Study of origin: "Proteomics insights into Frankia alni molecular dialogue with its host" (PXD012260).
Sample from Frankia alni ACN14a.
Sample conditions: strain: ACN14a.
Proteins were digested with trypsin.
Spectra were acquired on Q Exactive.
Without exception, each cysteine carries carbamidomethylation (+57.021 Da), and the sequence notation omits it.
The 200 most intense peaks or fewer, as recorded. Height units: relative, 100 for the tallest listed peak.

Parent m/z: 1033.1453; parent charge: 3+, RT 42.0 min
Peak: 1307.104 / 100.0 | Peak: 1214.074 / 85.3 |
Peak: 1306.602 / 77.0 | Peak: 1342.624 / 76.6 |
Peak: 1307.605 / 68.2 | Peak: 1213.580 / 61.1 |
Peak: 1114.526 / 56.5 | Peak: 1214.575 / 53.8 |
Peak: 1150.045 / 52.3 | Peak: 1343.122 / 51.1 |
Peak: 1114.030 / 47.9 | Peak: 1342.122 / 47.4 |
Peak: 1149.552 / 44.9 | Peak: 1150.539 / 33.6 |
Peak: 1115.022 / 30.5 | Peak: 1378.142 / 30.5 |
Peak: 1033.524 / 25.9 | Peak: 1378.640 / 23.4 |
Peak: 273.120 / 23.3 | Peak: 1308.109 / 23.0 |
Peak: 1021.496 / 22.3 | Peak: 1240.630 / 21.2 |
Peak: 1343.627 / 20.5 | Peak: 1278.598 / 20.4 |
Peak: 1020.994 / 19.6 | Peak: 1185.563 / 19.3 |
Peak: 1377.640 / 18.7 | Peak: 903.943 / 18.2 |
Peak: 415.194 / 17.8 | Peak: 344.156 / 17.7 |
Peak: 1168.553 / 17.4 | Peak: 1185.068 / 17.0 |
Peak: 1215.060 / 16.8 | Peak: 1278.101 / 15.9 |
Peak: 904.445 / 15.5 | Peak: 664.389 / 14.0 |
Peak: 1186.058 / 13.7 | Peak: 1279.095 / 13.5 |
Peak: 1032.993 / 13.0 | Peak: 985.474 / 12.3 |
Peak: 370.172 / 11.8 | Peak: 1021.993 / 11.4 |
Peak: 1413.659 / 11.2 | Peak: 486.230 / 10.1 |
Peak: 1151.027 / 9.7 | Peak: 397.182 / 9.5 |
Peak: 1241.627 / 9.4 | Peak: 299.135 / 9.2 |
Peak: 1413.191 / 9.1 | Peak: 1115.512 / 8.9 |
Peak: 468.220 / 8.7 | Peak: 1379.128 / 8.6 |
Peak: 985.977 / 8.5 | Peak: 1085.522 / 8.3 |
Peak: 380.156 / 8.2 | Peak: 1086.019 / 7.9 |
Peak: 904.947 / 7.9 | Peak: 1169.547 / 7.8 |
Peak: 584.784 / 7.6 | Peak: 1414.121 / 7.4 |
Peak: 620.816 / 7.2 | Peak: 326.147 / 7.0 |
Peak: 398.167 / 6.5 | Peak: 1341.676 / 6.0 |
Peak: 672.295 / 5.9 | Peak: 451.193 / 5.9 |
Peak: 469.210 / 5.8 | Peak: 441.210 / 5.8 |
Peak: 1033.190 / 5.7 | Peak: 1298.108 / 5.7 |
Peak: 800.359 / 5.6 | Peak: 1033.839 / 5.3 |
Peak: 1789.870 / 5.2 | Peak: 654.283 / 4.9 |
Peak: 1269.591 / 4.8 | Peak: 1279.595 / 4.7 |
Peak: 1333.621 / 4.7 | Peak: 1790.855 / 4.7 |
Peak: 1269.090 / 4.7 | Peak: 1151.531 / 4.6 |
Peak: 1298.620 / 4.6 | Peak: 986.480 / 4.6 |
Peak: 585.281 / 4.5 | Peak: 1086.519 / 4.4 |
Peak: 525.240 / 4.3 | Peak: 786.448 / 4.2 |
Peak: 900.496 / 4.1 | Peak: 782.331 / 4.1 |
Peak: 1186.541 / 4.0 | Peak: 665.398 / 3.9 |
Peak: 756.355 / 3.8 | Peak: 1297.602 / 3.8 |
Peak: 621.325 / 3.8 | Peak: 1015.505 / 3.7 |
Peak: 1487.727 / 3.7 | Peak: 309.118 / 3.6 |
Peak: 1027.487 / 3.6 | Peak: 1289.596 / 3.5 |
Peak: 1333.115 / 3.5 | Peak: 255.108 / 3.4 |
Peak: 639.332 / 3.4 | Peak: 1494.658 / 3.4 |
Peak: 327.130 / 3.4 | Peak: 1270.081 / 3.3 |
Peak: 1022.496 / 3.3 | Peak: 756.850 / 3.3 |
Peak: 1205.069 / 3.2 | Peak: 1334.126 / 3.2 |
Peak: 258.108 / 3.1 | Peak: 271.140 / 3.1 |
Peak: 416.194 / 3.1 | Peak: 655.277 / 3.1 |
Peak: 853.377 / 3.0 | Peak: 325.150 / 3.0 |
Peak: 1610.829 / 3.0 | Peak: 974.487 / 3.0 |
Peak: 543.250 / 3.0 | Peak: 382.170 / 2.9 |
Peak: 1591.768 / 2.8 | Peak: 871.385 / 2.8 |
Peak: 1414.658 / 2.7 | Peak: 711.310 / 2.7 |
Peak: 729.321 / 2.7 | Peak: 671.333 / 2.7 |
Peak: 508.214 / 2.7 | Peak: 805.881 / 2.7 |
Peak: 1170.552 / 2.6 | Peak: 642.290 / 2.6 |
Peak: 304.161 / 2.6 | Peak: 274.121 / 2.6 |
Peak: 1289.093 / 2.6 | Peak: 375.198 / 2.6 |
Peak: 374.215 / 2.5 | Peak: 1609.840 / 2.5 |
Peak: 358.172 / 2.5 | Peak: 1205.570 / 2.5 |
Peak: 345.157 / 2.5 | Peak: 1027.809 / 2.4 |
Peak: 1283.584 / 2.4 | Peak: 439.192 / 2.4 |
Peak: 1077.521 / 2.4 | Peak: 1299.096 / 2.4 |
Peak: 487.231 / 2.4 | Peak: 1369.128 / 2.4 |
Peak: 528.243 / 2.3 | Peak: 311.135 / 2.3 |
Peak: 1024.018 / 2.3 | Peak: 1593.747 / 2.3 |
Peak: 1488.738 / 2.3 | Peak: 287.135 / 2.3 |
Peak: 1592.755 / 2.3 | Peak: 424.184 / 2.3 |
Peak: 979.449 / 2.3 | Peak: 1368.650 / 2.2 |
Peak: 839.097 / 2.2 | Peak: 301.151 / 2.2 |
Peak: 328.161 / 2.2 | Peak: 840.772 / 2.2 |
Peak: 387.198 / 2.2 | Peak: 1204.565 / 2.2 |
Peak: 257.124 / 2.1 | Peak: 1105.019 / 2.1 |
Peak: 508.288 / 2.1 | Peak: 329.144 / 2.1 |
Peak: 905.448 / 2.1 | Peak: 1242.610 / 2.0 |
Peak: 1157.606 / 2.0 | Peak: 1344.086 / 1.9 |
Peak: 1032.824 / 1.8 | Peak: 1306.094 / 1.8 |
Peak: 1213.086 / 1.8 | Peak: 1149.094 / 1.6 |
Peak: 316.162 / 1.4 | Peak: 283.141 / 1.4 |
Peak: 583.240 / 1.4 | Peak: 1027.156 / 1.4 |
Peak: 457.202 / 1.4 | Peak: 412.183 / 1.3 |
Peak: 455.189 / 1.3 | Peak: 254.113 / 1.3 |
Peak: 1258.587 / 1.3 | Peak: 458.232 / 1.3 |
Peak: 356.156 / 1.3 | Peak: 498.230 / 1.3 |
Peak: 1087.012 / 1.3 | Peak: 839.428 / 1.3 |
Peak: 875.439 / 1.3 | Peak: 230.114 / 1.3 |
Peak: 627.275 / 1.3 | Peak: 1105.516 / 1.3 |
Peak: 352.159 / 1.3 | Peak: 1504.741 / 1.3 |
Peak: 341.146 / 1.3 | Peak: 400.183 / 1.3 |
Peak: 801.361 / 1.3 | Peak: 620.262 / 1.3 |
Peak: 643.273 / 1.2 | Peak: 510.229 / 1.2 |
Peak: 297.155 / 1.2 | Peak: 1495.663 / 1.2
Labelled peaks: internal TAG = 230.11 | b(3)-H2O+ = 255.11 | internal GQA = 257.12 | internal AGE = 258.11 | internal QAA = 271.14 | b(3)+ = 273.12 | b(3)+ isotope = 274.12 | a(4)+ = 316.16 | b(4)-H2O+ = 326.15 | b(4)-NH3+ = 327.13 | internal GQAA = 328.16 | internal AAGE = 329.14 | b(4)+ = 344.16 | b(4)+ isotope = 345.16 | a(5)+ = 387.20 | b(5)-H2O+ = 397.18 | b(5)-NH3+ = 398.17 | b(5)+ = 415.19 | b(5)+ isotope = 416.19 | b(6)-H2O+ = 468.22 | b(6)-NH3+ = 469.21 | b(6)+ = 486.23 | b(6)+ isotope = 487.23 | y(4)+ = 508.29 | b(7)-H2O+ = 525.24 | b(7)+ = 543.25 | y(10)++ = 584.78 | y(10)++ isotope = 585.28 | internal PVVVED = 639.33 | y(11)++ = 642.29 | b(8)-H2O+ = 654.28 | b(8)-NH3+ = 655.28 | y(5)+ = 664.39 | y(5)+ isotope = 665.40 | b(8)+ = 672.30 | b(9)-H2O+ = 711.31 | b(9)+ = 729.32 | y(13)++ = 756.36 | y(13)++ isotope = 756.85 | b(10)-H2O+ = 782.33 | b(10)+ = 800.36 | b(10)+ isotope = 801.36 | y(14)++ = 805.88 | b(11)-H2O+ = 853.38 | b(11)+ = 871.39 | y(16)++ = 903.94 | y(16)++ isotope = 904.45 | y(16)++ 2nd isotope = 904.95 | y(16)++ 3rd isotope = 905.45 | y(8)-NH3+ = 979.45 | y(17)++ = 985.47 | y(17)++ isotope = 985.98 | y(17)++ 2nd isotope = 986.48 | y(18)++ = 1020.99 | y(18)++ isotope = 1021.50 | y(18)++ 2nd isotope = 1021.99 | y(18)++ 3rd isotope = 1022.50 | prec-H2O+++ = 1027.16 | prec-NH3+++ = 1027.49 | y(19)++ = 1085.52 | y(19)++ isotope = 1086.02 | y(19)++ 2nd isotope = 1086.52 | y(19)++ 3rd isotope = 1087.01 | y(20)-H2O++ = 1105.02 | y(20)-H2O++ isotope = 1105.52 | y(20)++ = 1114.03 | y(20)++ isotope = 1114.53 | y(20)++ 2nd isotope = 1115.02 | y(21)++ = 1149.55 | y(21)++ isotope = 1150.05 | y(21)++ 2nd isotope = 1150.54 | y(10)+ = 1168.55 | y(10)+ isotope = 1169.55 | y(10)+ 2nd isotope = 1170.55 | y(22)++ = 1185.07 | y(22)++ isotope = 1185.56 | y(22)++ 2nd isotope = 1186.06 | y(23)-H2O++ = 1204.57 | y(23)-H2O++ isotope = 1205.07 | y(23)-H2O++ 2nd isotope = 1205.57 | y(23)++ = 1213.58 | y(23)++ isotope = 1214.07 | y(23)++ 2nd isotope = 1214.58 | y(24)-H2O++ = 1269.09 | y(24)-H2O++ isotope = 1269.59 | y(24)++ = 1278.10 | y(24)++ isotope = 1278.60 | y(24)++ 2nd isotope = 1279.10 | y(24)++ 3rd isotope = 1279.60 | y(11)+ = 1283.58 | y(25)-H2O++ = 1297.60 | y(25)-H2O++ isotope = 1298.11 | y(25)-H2O++ 2nd isotope = 1298.62 | y(25)++ = 1306.60 | y(25)++ isotope = 1307.10 | y(25)++ 2nd isotope = 1307.61 | y(25)++ 3rd isotope = 1308.11 | y(26)-H2O++ = 1333.12 | y(26)-H2O++ isotope = 1333.62 | y(26)-H2O++ 2nd isotope = 1334.13 | y(26)++ = 1342.12 | y(26)++ isotope = 1342.62 | y(26)++ 2nd isotope = 1343.12 | y(26)++ 3rd isotope = 1343.63 | y(27)-H2O++ = 1368.65 | y(27)-NH3++ = 1369.13 | y(27)++ = 1377.64 | y(27)++ isotope = 1378.14 | y(27)++ 2nd isotope = 1378.64 | y(13)-NH3+ = 1494.66 | y(13)-NH3+ isotope = 1495.66 | y(16)-NH3+ = 1789.87
Likeliest peptide: SGQAAAGEGAAGEAYPVVVEDTAGCDRYVAR (confidence 0.99)
Modifications: only the fixed ones | Formula: C129H201N39O48S | Calculated mass: 3096.4207 Da | Precursor mass error: -2.1 ppm | Backbone bonds with an ion: 19 of 30 | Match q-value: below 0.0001 | From protein: Phenylalanine--tRNA ligase beta subunit (pheT, Q0RFA4) | Position in protein: 228-258 | Protein's organism: Frankia alni